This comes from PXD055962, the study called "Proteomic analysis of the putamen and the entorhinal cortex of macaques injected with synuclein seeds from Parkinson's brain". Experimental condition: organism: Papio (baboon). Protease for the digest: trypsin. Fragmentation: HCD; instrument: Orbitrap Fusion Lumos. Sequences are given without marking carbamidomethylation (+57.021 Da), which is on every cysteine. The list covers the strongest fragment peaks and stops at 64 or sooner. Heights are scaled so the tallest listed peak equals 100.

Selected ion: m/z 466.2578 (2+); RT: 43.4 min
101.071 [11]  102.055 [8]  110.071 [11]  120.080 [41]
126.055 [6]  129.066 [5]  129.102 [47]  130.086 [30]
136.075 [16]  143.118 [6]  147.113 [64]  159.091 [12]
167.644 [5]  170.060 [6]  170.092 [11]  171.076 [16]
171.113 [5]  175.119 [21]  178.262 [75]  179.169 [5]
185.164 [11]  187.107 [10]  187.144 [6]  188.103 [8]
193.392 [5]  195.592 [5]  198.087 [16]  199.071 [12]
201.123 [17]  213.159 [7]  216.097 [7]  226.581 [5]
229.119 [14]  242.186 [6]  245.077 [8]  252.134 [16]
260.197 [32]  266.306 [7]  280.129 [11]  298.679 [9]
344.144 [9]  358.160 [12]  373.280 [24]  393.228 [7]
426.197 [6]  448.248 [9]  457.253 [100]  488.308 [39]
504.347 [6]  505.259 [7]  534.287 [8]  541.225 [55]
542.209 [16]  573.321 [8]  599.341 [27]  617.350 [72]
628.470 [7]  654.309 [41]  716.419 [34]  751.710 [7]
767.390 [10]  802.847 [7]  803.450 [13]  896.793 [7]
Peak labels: 147.113 [y1] | 260.197 [y2] | 373.280 [y3] | 488.308 [y4] | 617.350 [y5] | 716.419 [y6] | 803.450 [y7] | 216.097 [b2] | 129.102 [y1-18] | 130.086 [y1-17] | 242.186 [y2-18] | 599.341 [y5-18] | 393.228 [y7-18^2+] | 198.087 [b2-18] | 199.071 [b2-17] | 426.197 [b4-18] | 541.225 [b5-18] | 542.209 [b5-17] | 654.309 [b6-18] | 767.390 [b7-18] | 101.071 [a1] | 188.103 [a2] | 457.253 [p-18^2+] | 187.107 [internal-SV] | 201.123 [internal-VE-28] | 229.119 [internal-VE] | 245.077 [internal-ED] | 344.144 [internal-VED] | 358.160 [internal-EDI] | 102.055 [imm E]
Suggested sequence: QSVEDILK, probability 0.99
Modifications: none
Chemical formula: C40H70N10O15
Precursor error: -1.2 ppm
Backbone bonds with an ion: 7 of 7
Observed mass: 930.501 Da